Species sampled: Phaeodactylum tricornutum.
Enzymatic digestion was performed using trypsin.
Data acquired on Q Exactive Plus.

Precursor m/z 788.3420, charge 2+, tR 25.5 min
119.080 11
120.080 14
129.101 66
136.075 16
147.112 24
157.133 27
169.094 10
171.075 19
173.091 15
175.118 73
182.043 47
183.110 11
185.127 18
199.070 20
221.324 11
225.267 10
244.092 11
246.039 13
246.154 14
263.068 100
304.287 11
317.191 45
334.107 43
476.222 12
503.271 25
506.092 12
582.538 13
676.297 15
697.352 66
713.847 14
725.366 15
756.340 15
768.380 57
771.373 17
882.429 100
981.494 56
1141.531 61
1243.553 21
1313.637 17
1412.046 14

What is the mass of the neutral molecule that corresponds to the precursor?
Computed: 1574.669 Da. Method: (m/z − 1.00728) × 2.

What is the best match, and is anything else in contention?
DM[Oxidation]ATC[Carbamidomethyl]VNAGHWAAR
Estimated confidence: firm
Alternatives: none in contention

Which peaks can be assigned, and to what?
mz,ion
173.09,AT internal
175.12,y1
199.07,b2-CH4SO
246.15,y2
263.07,b2
317.19,y3
334.11,b3
503.27,y4
697.35,y6
756.34,precursor-CH4SO^2+
768.38,y7
882.43,y8
981.49,y9
1141.53,y10
1313.64,y12

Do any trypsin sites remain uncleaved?
Zero.

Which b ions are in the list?
b2 and b3.

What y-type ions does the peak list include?
y1, y2, y3, y4, y6, y7, y8, y9, y10 and y12.

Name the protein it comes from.
Adenosine kinase (PHATRDRAFT_51242, B7GCE4), residues 311 to 324.